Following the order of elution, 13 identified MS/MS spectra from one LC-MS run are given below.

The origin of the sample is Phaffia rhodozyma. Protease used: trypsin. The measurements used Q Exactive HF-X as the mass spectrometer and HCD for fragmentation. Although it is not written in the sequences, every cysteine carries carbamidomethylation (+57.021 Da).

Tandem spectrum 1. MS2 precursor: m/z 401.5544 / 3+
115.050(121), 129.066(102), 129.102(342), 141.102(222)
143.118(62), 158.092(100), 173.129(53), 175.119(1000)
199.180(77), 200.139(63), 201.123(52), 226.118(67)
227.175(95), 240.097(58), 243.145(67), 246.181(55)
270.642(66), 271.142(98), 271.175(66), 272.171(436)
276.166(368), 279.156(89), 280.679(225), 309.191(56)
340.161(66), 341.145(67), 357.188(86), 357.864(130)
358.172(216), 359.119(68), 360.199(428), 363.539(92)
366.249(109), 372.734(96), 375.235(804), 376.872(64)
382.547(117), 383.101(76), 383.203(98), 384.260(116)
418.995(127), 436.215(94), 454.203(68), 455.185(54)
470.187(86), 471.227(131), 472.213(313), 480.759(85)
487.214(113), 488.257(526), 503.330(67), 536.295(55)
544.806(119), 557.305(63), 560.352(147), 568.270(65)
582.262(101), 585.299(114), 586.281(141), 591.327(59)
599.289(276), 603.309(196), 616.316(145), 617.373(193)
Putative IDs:
#1 KNDEVK[GG]VTR, near certain, 99%
PTMs: a diglycine remnant of ubiquitin on K6 | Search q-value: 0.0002
Labelled peaks:
y1+	175.12
y2+	276.17
y3+	375.24
y4+	617.37
y4++	309.19
y7++	480.76
b2+	243.15
b3+	358.17
b4+	487.21
b5+	586.28
y1-NH3+	158.09
b2-NH3+	226.12
b3-H2O+	340.16
b3-NH3+	341.15
b4-NH3+	470.19
b5-H2O+	568.27
int. NDE	359.12

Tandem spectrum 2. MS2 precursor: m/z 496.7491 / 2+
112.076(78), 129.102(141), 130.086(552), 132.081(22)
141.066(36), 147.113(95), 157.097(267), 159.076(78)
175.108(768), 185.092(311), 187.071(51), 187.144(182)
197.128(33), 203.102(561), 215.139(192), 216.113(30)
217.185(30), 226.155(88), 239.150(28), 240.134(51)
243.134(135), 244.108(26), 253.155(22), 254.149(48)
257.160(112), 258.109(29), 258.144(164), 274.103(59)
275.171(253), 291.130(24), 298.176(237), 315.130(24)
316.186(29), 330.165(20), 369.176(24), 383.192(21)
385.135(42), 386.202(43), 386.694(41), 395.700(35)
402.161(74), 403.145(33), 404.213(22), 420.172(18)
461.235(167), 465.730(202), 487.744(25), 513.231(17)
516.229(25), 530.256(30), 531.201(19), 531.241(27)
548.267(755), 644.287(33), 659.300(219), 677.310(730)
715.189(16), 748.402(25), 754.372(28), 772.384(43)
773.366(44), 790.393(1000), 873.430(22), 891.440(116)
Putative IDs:
#1 TTLESGEQK, near certain, 99%
PTMs: none | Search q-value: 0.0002
Labelled peaks:
y1+	147.11
y2+	275.17
y3+	404.21
y4+	461.24
y5+	548.27
y6+	677.31
y7+	790.39
y7++	395.70
y8+	891.44
b2+	203.10
b3+	316.19
y1-H2O+	129.10
y1-NH3+	130.09
y2-H2O+	257.16
y2-NH3+	258.14
y3-H2O+	386.20
y5-H2O+	530.26
y5-NH3+	531.24
y6-H2O+	659.30
y7-H2O+	772.38
y7-NH3+	773.37
y7-H2O++	386.69
y8-H2O+	873.43
b2-H2O+	185.09
b3-H2O+	298.18
a2+	175.11
precursor-H2O++	487.74
int. GE-CO	159.08
int. GE	187.07
int. TL-CO	187.14
int. TL-H2O	197.13
int. TL	215.14
int. LE	243.13
int. EQ	258.11
int. ESG	274.10
int. GEQ	315.13
int. LES	330.17
int. SGEQ	402.16
int. ESGE	403.15

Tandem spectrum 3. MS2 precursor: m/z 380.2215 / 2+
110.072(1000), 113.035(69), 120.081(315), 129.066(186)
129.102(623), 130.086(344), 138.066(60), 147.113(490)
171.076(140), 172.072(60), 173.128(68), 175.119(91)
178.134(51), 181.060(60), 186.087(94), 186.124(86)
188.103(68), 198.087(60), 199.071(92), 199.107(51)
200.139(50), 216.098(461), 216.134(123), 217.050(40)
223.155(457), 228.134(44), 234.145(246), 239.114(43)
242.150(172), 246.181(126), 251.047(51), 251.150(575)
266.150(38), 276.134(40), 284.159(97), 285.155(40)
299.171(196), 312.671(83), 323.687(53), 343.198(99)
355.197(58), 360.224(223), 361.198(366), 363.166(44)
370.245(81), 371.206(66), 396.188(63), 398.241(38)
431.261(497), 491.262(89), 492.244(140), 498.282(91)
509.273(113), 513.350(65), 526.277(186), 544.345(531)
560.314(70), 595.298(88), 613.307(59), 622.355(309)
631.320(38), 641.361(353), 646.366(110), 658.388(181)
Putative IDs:
#1 TNLANVK, near certain, 99%
PTMs: none | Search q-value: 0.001
Labelled peaks:
y1+	147.11
y2+	246.18
y3+	360.22
y4+	431.26
y4++	216.13
y5+	544.35
y6+	658.39
b2+	216.10
y1-H2O+	129.10
y1-NH3+	130.09
y3-NH3+	343.20
y6-NH3+	641.36
b2-H2O+	198.09
b2-NH3+	199.07
a2+	188.10
int. ANV	285.16
int. NLA	299.17
int. LANV	398.24

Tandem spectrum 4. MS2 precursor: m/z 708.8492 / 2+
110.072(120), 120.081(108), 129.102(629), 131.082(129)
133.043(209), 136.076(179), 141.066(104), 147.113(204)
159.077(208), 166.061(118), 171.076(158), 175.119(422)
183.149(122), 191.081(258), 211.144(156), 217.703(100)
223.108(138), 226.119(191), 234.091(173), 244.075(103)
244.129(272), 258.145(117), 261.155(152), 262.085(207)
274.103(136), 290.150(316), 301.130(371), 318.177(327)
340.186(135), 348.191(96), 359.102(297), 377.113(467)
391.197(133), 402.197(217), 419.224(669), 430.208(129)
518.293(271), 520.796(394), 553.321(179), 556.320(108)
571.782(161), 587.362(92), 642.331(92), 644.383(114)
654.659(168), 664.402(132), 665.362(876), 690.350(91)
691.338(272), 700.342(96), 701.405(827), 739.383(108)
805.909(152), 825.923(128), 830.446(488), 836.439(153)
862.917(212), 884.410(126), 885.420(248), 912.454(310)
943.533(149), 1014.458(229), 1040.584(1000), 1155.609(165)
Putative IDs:
#1 CTDPLEGGGLK[GG]R, near certain, 99%
PTMs: a diglycine remnant of ubiquitin on K11 | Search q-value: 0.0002
Labelled peaks:
y1+	175.12
y4+	587.36
y5+	644.38
y6+	701.41
y7+	830.45
y8+	943.53
y9+	1040.58
y9++	520.80
y10+	1155.61
b2+	262.09
b3+	377.11
b2-H2O+	244.08
b3-H2O+	359.10
a1+	133.04
a2+	234.09
precursor-NH3++	700.34
int. PLE	340.19

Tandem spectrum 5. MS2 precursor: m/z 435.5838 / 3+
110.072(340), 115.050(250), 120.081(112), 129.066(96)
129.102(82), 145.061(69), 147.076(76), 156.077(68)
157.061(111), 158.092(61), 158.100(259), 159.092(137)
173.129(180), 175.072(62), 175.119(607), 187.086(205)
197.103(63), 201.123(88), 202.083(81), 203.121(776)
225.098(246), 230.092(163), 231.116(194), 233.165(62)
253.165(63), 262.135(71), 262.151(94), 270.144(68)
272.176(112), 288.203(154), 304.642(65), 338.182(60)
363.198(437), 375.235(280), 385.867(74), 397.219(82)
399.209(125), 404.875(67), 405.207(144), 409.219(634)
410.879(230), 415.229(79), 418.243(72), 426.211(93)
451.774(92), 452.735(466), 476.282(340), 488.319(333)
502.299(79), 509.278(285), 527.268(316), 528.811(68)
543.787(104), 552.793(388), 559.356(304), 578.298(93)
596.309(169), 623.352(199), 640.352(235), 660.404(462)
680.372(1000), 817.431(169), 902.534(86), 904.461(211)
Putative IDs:
#1 MVATK[GG]TALSIR, near certain, 99%
PTMs: a diglycine remnant of ubiquitin on K5 | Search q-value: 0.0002
Labelled peaks:
y1+	175.12
y2+	288.20
y3+	375.24
y4+	488.32
y5+	559.36
y6+	660.40
y7+	902.53
y7++	451.77
y8++	502.30
b2+	231.12
b7+	817.43
b7++	409.22
b9++	509.28
y1-NH3+	158.09
y9-H2O++	528.81
a2+	203.12
int. ATK[GG]-H2O	397.22
int. ATK[GG]	415.23

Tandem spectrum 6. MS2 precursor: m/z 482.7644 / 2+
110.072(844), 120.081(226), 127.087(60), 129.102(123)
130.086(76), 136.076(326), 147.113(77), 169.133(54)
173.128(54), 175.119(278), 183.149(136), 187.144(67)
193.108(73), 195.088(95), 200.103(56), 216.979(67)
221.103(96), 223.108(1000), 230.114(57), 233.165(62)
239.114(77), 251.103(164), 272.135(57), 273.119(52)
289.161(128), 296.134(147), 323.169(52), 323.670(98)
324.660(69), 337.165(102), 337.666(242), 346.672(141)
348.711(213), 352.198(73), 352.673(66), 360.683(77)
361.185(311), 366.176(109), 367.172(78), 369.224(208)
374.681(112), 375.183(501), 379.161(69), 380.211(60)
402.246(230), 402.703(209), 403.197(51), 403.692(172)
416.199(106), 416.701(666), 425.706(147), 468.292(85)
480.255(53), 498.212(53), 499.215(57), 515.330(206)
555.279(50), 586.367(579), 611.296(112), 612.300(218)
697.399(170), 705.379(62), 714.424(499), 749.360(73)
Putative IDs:
#1 SYQALLNR, near certain, 99%
PTMs: none | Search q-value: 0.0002
Labelled peaks:
y1+	175.12
y2+	289.16
y3+	402.25
y4+	515.33
y5+	586.37
y6+	714.42
b2+	251.10
b3+	379.16
y2-NH3+	272.14
y6-NH3+	697.40
a2+	223.11
Imm-Y	136.08

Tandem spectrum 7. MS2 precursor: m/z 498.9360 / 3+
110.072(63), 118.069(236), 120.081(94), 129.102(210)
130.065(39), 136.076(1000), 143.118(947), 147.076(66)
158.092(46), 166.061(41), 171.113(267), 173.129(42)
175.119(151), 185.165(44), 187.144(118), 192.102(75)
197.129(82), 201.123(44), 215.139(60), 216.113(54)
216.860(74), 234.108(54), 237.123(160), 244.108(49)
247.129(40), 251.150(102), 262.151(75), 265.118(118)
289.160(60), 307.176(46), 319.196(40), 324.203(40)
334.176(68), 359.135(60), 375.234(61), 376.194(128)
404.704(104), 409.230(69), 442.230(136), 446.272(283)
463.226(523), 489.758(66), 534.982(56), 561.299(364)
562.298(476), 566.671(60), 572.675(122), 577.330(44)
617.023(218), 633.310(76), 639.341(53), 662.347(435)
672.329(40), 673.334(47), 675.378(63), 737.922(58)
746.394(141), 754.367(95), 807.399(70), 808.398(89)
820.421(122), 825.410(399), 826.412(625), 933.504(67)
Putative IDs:
#1 TKEQLGYLVSSGGR, very likely, 90%
PTMs: none | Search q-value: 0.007
Labelled peaks:
y1+	175.12
y3+	289.16
y4+	376.19
y5+	463.23
y6+	562.30
y7+	675.38
b7+	820.42
b8+	933.50
y1-NH3+	158.09
b6-H2O+	639.34
int. LGY	334.18
Imm-Y	136.08

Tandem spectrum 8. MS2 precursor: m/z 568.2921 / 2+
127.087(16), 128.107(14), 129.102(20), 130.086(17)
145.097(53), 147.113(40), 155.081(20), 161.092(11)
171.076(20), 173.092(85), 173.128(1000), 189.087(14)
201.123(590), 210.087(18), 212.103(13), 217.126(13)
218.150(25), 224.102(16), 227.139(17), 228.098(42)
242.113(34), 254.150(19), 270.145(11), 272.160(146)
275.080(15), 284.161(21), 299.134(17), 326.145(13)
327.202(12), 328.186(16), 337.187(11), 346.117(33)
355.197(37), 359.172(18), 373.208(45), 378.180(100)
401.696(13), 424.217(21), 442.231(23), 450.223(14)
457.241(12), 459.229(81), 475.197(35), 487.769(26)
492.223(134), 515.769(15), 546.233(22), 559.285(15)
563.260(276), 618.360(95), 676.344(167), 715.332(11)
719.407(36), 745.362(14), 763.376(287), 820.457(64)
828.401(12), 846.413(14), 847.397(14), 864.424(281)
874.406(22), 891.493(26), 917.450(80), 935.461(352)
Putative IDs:
#1 SLATSLANCAK, near certain, 99%
PTMs: only the fixed ones | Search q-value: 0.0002
Labelled peaks:
y1+	147.11
y2+	218.15
y3+	378.18
y4+	492.22
y5+	563.26
y6+	676.34
y7+	763.38
y8+	864.42
y9+	935.46
b2+	201.12
b3+	272.16
b4+	373.21
y1-H2O+	129.10
y1-NH3+	130.09
y4-NH3+	475.20
y5-NH3+	546.23
y7-H2O+	745.36
y8-H2O+	846.41
y8-NH3+	847.40
y9-H2O+	917.45
y9-H2O++	459.23
y10-H2O++	515.77
b3-H2O+	254.15
b4-H2O+	355.20
b5-H2O+	442.23
a2+	173.13
precursor-H2O++	559.29
int. AT-CO	145.10
int. AT-H2O	155.08
int. TS-CO	161.09
int. TS-H2O	171.08
int. AT	173.09
int. TS	189.09
int. NC	275.08
int. ANC	346.12

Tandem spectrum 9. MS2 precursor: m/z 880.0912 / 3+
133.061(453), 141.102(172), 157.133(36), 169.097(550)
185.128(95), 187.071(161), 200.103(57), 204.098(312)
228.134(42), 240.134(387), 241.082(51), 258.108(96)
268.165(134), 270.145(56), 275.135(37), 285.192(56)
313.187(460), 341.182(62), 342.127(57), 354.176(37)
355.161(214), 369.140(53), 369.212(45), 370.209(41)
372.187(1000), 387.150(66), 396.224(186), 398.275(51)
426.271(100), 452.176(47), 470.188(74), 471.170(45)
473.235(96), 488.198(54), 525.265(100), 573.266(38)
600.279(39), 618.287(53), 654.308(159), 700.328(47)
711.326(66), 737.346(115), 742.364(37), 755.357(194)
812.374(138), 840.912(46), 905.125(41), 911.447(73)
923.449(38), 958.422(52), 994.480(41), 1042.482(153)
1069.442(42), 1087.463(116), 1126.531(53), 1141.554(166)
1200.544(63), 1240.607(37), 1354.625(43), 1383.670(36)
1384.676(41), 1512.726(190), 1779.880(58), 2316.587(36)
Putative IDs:
#1 IAQLGGGSK[GG]EEQAEPAVQEETPAAN, near certain, 99%
PTMs: a diglycine remnant of ubiquitin on K9 | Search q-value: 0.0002
Labelled peaks:
y1+	133.06
y2+	204.10
y3+	275.14
y4+	372.19
y5+	473.24
y11+	1126.53
b2+	185.13
b3+	313.19
b4+	426.27
b14+	1512.73
b16++	840.91
b17+	1779.88
y2-NH3+	187.07
y3-NH3+	258.11
y4-H2O+	354.18
y4-NH3+	355.16
a2+	157.13
a3+	285.19
a4+	398.28
int. PA-CO	141.10
int. PA	169.10
int. AQ	200.10
int. VQ	228.13
int. PAA	240.13
int. PAV	268.17
int. TPA	270.15
int. TPAA	341.18
int. EEQ-H2O	369.14
int. AQLG	370.21
int. EEQ	387.15
int. PAVQ	396.22
int. QEET	488.20
int. PAVQE	525.27
int. PAVQEE	654.31

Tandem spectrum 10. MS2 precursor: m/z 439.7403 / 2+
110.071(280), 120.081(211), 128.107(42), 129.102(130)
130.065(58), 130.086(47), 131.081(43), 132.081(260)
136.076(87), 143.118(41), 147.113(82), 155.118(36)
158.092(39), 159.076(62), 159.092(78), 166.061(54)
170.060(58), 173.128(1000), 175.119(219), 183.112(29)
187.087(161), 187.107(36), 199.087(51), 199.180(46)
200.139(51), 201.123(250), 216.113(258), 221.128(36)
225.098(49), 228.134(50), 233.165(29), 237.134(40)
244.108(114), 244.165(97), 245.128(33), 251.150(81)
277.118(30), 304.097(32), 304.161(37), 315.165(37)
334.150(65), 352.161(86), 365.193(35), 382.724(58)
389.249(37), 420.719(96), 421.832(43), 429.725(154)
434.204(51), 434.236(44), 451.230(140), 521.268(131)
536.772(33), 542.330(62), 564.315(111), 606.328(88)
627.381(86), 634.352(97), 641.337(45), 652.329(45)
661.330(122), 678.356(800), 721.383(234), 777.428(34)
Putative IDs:
#1 TVNLFER, near certain, 99%
PTMs: none | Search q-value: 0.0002
Labelled peaks:
y1+	175.12
y2+	304.16
y3+	451.23
y4+	564.32
y5+	678.36
y6+	777.43
b2+	201.12
b3+	315.17
y1-NH3+	158.09
y3-NH3+	434.20
y5-NH3+	661.33
b2-H2O+	183.11
a2+	173.13
int. NL-CO	200.14
int. NL	228.13
int. FE	277.12
Imm-F	120.08

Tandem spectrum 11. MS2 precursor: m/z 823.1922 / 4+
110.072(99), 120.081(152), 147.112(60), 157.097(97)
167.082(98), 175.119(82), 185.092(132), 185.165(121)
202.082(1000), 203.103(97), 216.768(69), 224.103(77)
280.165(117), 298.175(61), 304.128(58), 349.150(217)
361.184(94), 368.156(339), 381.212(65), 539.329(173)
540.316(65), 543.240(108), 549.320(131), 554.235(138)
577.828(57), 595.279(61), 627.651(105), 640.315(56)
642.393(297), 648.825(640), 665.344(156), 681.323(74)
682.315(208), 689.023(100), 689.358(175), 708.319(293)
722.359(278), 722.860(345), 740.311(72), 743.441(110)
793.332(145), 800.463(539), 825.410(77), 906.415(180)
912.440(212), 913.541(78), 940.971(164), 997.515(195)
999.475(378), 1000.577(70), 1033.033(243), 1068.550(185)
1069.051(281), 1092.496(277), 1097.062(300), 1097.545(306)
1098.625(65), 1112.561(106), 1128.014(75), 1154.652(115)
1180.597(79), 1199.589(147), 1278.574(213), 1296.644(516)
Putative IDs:
#1 TTASPHPNPHGARPTLSTGLAAGPSLGTPSLVAR, very likely, 90%
PTMs: none | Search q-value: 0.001
Labelled peaks:
y1+	175.12
y6+	642.39
y7+	743.44
y8+	800.46
y9+	913.54
y10+	1000.58
y11++	549.32
y12+	1154.65
y12++	577.83
b2+	203.10
b6+	595.28
b19++	940.97
b19+++	627.65
b20++	997.52
b20+++	665.34
b21++	1033.03
b21+++	689.02
b22++	1068.55
b23++	1097.06
y11-H2O++	540.32
b2-H2O+	185.09
b25-NH3++	1180.60
int. PSL-H2O	280.17
int. PSL	298.18
Imm-H	110.07
b21+++ M+1	689.36
b22++ M+1	1069.05
Apparently also in the isolation window: SNFPSLSSTTNQSFK (2+), giving y1+ 147.11, b2+ 202.08, b3+ 349.15, y3+ 381.21, y7+ 825.41, y8+ 912.44, y9+ 999.48, y10+ 1112.56, y11+ 1199.59, y12+ 1296.64

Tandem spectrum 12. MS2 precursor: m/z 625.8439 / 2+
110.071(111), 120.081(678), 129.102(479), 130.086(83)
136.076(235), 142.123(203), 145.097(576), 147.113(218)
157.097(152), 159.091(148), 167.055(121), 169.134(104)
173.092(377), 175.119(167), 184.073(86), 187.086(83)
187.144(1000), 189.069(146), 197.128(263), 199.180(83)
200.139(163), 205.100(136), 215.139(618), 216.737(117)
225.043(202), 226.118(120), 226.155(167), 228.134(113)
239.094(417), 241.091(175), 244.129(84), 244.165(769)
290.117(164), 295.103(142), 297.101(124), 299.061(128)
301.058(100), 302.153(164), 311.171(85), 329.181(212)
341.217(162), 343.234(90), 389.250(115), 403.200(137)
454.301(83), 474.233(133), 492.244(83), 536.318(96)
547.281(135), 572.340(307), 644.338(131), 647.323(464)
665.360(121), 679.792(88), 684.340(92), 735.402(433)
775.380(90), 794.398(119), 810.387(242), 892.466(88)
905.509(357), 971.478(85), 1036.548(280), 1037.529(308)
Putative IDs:
#1 ITMGLYGATVPK, near certain, 99%
PTMs: none | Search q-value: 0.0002
Labelled peaks:
y1+	147.11
y2+	244.17
y3+	343.23
y6+	572.34
y7+	735.40
y9+	905.51
y10+	1036.55
b2+	215.14
b4+	403.20
y1-H2O+	129.10
y1-NH3+	130.09
y2-H2O+	226.16
b2-H2O+	197.13
a2+	187.14
int. TMG	290.12
int. MGL	302.15
int. GATV	329.18
Imm-Y	136.08

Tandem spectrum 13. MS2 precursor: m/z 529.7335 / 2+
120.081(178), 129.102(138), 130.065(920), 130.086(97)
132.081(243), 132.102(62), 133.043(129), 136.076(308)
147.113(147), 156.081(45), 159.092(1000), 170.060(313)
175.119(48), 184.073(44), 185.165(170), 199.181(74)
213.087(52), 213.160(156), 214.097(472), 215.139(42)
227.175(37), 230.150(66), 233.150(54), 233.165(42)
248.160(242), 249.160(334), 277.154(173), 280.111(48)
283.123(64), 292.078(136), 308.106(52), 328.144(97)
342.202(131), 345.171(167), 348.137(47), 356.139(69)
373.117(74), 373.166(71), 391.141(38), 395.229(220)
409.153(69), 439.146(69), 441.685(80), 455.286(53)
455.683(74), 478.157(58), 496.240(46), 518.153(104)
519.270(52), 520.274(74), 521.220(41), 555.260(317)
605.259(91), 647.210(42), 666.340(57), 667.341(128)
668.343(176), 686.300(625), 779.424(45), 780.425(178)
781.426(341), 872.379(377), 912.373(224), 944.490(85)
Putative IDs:
#1 WWMCFTK, near certain, 99%
PTMs: only the fixed ones | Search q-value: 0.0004
Labelled peaks:
y1+	147.11
y2+	248.16
y3+	395.23
y4+	555.26
y5+	686.30
y6+	872.38
b2+	373.17
y1-H2O+	129.10
y1-NH3+	130.09
y2-H2O+	230.15
a2+	345.17
precursor-NH3++	521.22
int. CFT-H2O	391.14
int. CFT	409.15
int. MCF	439.15
int. WMC	478.16
Imm-F	120.08
Imm-C(cam)	133.04
Imm-W	159.09